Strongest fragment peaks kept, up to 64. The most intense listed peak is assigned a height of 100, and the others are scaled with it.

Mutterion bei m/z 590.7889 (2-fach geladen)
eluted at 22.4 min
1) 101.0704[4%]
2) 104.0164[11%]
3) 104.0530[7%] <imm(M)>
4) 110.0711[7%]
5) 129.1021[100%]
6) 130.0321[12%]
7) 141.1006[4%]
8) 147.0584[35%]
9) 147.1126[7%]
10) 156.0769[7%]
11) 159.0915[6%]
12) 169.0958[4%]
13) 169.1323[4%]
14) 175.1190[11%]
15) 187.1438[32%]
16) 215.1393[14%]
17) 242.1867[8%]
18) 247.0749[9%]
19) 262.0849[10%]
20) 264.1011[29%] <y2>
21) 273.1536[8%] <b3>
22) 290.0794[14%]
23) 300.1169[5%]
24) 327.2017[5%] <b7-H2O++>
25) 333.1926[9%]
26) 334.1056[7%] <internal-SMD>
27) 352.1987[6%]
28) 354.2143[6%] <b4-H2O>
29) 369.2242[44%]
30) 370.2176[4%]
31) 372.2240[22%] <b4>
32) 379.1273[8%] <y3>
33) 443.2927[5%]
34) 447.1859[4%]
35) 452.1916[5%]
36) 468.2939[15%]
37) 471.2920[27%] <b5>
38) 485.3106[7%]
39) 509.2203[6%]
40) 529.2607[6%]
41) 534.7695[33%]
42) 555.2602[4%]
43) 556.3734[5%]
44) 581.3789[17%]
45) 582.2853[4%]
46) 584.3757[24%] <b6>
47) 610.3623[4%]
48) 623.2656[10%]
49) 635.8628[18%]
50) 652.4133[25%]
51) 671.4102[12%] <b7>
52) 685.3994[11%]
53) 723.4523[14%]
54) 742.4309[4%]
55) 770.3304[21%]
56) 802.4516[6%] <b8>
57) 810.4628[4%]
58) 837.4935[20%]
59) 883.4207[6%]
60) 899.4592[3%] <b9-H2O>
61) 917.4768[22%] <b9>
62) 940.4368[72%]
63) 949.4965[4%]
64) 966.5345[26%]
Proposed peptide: SGKVVLSMDC[Propionamide]A
ID confidence: 75%

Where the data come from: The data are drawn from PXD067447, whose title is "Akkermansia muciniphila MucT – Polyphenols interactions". Sample from Akkermansia muciniphila ATCC BAA-835. Sample conditions: strain: MucT (ATCC BAA-835); material: cells; medium: basal medium; treatment: vehicle control; time: 21 h. For digestion, trypsin was used. How were the spectra acquired? On Orbitrap Exploris 480, using HCD.